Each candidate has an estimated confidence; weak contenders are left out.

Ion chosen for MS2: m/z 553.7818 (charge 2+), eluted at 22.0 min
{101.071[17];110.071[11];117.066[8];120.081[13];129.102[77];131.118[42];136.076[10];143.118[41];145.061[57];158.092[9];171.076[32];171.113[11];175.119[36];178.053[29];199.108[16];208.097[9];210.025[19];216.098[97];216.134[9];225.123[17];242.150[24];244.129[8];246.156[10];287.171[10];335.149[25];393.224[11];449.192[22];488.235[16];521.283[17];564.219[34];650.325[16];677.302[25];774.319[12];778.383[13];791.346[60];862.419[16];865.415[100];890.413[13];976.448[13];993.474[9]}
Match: IQSQEQFAR (confident, 99%)
Modifications: none | Formula: C47H75N15O16 | Precursor error: -2.3 ppm | Share of listed intensity explained: 32% | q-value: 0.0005 | Measured neutral mass: 1105.549 Da
Peak annotations:
{101.071[17] [immonium Q];110.071[11] [none];117.066[8] [none];120.081[13] [immonium F];129.102[77] [none];131.118[42] [none];136.076[10] [none];143.118[41] [none];145.061[57] [none];158.092[9] [y1-17];171.076[32] [none];171.113[11] [none];175.119[36] [y1];178.053[29] [none];199.108[16] [none];208.097[9] [none];210.025[19] [none];216.098[97] [none];216.134[9] [none];225.123[17] [b2-17];242.150[24] [b2];244.129[8] [none];246.156[10] [y2];287.171[10] [none];335.149[25] [none];393.224[11] [y3];449.192[22] [none];488.235[16] [y8-18^2];521.283[17] [y4];564.219[34] [none];650.325[16] [y5];677.302[25] [none];774.319[12] [none];778.383[13] [y6];791.346[60] [none];862.419[16] [none];865.415[100] [y7];890.413[13] [none];976.448[13] [y8-17];993.474[9] [y8]}

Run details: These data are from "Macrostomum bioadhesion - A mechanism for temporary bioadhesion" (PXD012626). The sample under study is from Macrostomum lignano. Conditions of this sample: strain: DV1; material: adhesive footprints. The sample was digested using trypsin. The fragmentation method was HCD, and the measurements were made on Q Exactive.